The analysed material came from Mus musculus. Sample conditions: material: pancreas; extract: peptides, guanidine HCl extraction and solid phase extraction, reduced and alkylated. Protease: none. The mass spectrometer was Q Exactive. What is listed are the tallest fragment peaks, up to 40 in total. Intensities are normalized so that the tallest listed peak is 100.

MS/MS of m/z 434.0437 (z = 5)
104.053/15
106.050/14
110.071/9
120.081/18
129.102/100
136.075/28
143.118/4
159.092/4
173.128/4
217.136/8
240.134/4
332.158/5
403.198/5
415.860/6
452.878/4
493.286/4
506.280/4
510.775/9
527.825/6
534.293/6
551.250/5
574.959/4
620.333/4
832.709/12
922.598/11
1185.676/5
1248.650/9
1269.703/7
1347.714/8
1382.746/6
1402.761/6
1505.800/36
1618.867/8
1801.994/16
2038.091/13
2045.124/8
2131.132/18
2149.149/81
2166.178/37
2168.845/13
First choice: KYGAKLGTVIRKWNGEKMS
P(correct): 90%
Runners-up: none found
Molecular formula: C97H160N28O26S
Calculated mass: 2165.1779 Da
Matched intensity: 36%
Cleavages seen: 8 of 18
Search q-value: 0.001
Neutral mass: 2165.182 Da
Residues whose order the peaks leave open: Y2-K5, G7-T8, I10-N14, G15-E16, K17-M18
Peak assignments: 2166.178: parent | 1505.800: y13 | 136.075: immonium Y | 1801.994: b16 | 104.053: immonium M | 106.050: y1 | 2038.091: y18 | 1248.650: y10 | 1618.867: y14 | 1347.714: y11 | 332.158: b3-NH3 | 403.198: b4-NH3 | 551.250: y5 | 159.092: immonium W